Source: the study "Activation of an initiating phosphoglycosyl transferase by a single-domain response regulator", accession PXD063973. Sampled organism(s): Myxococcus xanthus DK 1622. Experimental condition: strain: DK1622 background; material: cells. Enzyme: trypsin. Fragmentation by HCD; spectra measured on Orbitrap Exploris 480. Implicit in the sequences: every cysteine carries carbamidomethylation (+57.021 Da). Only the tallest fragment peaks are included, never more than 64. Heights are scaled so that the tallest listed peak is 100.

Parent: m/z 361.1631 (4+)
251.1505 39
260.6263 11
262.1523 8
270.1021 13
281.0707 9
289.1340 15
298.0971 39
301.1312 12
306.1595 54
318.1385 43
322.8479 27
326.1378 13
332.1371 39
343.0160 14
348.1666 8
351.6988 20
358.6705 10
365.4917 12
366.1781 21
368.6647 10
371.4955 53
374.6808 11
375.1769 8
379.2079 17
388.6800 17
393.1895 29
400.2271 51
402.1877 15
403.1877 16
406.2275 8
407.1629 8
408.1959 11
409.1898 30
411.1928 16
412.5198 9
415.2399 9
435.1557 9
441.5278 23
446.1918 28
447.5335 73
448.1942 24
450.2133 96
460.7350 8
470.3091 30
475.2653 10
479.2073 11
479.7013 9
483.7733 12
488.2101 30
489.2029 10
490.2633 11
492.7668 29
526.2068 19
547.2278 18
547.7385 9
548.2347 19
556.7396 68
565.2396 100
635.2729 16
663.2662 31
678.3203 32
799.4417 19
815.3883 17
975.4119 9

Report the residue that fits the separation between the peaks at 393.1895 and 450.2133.
The separation is 57.0238, consistent with glycine (G) at residue mass 57.0215.

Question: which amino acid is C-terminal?
Arginine, R.

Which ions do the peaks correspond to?
251.1505: int(LH); 270.1021: int(HC-CO); 289.1340: y2-NH3; 298.0971: int(HC); 306.1595: y2; 366.1781: int(DLH); 371.4955: y9^3+; 375.1769: y3-H2O; 393.1895: y3; 408.1959: y7^2+; 409.1898: y10^3+; 435.1557: int(HCH); 447.5335: y11^3+; 450.2133: y4; 479.2073: y8-H2O^2+; 479.7013: y8-NH3^2+; 488.2101: y8^2+; 526.2068: int(DLHC); 547.2278: y5-H2O; 547.7385: y9-H2O^2+; 556.7396: y9^2+; 565.2396: y5; 678.3203: y6; 815.3883: y7; 975.4119: y8

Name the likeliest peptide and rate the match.
TDLHCHLDGSMR
Confidence: near certain

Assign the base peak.
The identity of the m/z 565.2396 peak is y5: the last 5 residues (DGSMR), charge 1+.

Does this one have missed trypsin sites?
Missed sites: 0.

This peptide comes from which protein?
adenosine deaminase (add, Q1DC52), residues 12 to 23.